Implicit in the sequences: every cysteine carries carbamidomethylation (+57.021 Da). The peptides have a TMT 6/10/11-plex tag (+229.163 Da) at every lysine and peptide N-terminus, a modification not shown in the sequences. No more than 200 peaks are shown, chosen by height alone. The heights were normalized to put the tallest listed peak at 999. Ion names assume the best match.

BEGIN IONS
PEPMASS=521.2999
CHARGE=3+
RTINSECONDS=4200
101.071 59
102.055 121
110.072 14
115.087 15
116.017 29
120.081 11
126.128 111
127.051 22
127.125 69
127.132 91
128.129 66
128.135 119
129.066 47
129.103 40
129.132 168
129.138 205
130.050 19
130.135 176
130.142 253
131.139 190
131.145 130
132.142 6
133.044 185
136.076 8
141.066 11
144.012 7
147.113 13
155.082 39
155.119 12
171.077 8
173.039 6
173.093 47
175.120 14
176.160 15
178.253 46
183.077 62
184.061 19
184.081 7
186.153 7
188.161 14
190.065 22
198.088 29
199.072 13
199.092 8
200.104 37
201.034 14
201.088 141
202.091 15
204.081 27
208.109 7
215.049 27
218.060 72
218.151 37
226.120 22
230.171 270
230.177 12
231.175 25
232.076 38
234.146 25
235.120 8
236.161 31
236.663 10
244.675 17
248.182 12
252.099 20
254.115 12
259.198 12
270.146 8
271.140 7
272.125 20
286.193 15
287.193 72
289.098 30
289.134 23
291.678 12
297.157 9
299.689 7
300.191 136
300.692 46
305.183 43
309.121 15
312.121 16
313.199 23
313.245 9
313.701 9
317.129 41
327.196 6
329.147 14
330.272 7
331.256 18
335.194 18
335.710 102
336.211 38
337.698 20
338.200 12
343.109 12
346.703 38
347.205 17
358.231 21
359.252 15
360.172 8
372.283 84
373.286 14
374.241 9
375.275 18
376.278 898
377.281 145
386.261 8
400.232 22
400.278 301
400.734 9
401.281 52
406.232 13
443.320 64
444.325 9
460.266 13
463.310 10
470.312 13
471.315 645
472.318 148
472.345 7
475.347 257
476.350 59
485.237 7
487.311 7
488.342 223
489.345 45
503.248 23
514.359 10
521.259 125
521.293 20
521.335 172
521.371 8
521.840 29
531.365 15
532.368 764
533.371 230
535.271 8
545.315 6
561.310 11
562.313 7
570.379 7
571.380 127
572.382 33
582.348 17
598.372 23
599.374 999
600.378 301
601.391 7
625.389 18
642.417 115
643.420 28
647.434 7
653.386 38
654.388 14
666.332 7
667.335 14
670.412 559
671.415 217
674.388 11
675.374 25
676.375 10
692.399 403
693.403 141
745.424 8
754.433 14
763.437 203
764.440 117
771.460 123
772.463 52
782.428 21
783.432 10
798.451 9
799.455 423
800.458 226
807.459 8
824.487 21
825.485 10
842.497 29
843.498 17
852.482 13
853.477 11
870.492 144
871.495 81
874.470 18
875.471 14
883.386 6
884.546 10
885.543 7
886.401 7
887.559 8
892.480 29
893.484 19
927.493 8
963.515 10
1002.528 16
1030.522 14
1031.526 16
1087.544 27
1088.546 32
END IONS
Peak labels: {"376.278": "y1+", "475.347": "y2+", "532.368": "y3+", "692.399": "y4+", "346.703": "y4++", "763.437": "y5+", "892.480": "y6+", "963.515": "y7+", "287.193": "b1+", "400.278": "b2+", "471.315": "b3+", "599.374": "b4+", "670.412": "b5+", "799.455": "b6+", "870.492": "b7+", "1030.522": "b8+", "1087.544": "b9+", "359.252": "y1-NH3+", "514.359": "y3-H2O+", "674.388": "y4-H2O+", "675.374": "y4-NH3+", "874.470": "y6-H2O+", "582.348": "b4-NH3+", "653.386": "b5-NH3+", "782.428": "b6-NH3+", "852.482": "b7-H2O+", "259.198": "a1+", "372.283": "a2+", "443.320": "a3+", "571.380": "a4+", "642.417": "a5+", "771.460": "a6+", "842.497": "a7+", "1002.528": "a8+", "173.093": "int(AE-CO)", "183.077": "int(AE-H2O)", "190.065": "int(CG-CO)", "200.104": "int(AQ)", "201.088": "int(AE)", "204.081": "int(AC-CO)", "218.060": "int(CG)", "232.076": "int(AC)", "254.115": "int(AEA-H2O)", "271.140": "int(AQA)", "272.125": "int(AEA)", "289.098": "int(ACG)", "317.129": "int(CGV)", "329.147": "int(QAE)", "101.071": "imm. Q", "102.055": "imm. E", "133.044": "imm. C(cam)", "230.171": "tag ion", "126.128": "reporter ion", "127.125": "reporter ion", "127.132": "reporter ion", "128.129": "reporter ion", "128.135": "reporter ion", "129.132": "reporter ion", "129.138": "reporter ion", "130.135": "reporter ion", "130.142": "reporter ion", "131.139": "reporter ion", "131.145": "reporter ion", "132.142": "reporter ion isotope", "184.081": "int(AE-H2O) isotope", "202.091": "int(AE) isotope", "231.175": "tag ion isotope", "347.205": "y4++ isotope", "373.286": "a2+ isotope", "377.281": "y1+ isotope", "401.281": "b2+ isotope", "444.325": "a3+ isotope", "472.318": "b3+ isotope", "476.350": "y2+ isotope", "533.371": "y3+ isotope", "572.382": "a4+ isotope", "600.378": "b4+ isotope", "643.420": "a5+ isotope", "654.388": "b5-NH3+ isotope", "671.415": "b5+ isotope", "676.375": "y4-NH3+ isotope", "693.403": "y4+ isotope", "764.440": "y5+ isotope", "772.463": "a6+ isotope", "783.432": "b6-NH3+ isotope", "800.458": "b6+ isotope", "843.498": "a7+ isotope", "871.495": "b7+ isotope", "875.471": "y6-H2O+ isotope", "893.484": "y6+ isotope", "1031.526": "b8+ isotope", "1088.546": "b9+ isotope"}
Best candidate: GLAQAEACGVK
Probability correct: 0.99
Formula: C61[13C]8H118N16[15N]2O20S | Calculated mass: 1560.8700 Da | Precursor mass error: +5.1 ppm | Explained intensity: 83% | Bond coverage: 10 of 10 | From protein: FAD-dependent protein C-terminal domain-containing protein (Dhaf_1155, B8G0Z9) | Protein's organism: Desulfitobacterium hafniense | Precursor neutral mass: 1560.878 Da

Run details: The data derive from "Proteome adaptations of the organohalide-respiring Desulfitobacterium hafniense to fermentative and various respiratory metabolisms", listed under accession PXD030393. The sample derives from Desulfitobacterium hafniense DCB-2. Desulfitobacterium hafniense strain DCB-2 was grown in six conditions (pyruvate fermentation and five respiratory combinations of electron donors: pyruvate, lactate, H2; and acceptors: fumarate, the organohalide 3-chloro-4-hydroxyphenylacetate) to identify proteins linked to each energy metabolism. Triplicate cultures (18 samples) were split over two TMT10plex sets with a pooled bridge channel, each set fractionated into 12 OFF-Gel fractions. Experimental condition: strain: DCB-2; material: cells; extract: OFF-Gel peptide fraction; fraction: 06. Proteins were subjected to digestion with trypsin. MS2 spectra: HCD, acquired on Orbitrap Fusion Lumos.